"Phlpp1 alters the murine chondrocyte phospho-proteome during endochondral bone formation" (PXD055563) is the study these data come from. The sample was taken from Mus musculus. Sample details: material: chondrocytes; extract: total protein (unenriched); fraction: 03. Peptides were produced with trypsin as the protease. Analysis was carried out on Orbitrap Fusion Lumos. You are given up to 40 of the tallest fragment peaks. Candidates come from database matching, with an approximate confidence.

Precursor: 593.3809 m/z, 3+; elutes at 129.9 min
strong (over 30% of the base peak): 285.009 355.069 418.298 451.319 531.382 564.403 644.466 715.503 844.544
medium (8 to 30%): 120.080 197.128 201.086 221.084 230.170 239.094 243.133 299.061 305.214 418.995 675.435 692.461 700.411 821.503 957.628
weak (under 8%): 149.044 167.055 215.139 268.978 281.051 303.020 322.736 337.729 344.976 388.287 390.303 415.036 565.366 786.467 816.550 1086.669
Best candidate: (+304.21)-ILLAELEQLK(+304.21) [secure]
Formula: C70[13C]14H146N14[15N]4O22
Monoisotopic mass: 1777.1210 Da
Matched intensity: 63%
Bonds covered: 9 of 9
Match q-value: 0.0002
Taxon: Mus musculus
Measured neutral mass: 1777.121 Da
Assigned peaks:
y1 451.32
y2 564.40
y3 692.46
y4 821.50
b1 418.30
b2 531.38
b3 644.47
b4 715.50
b5 844.54
b6 957.63
b7 1086.67
y3-NH3 675.44
a1 390.30
a5 816.55
internal AE 201.09
internal EL-CO 215.14
internal EL 243.13
intact tag 305.21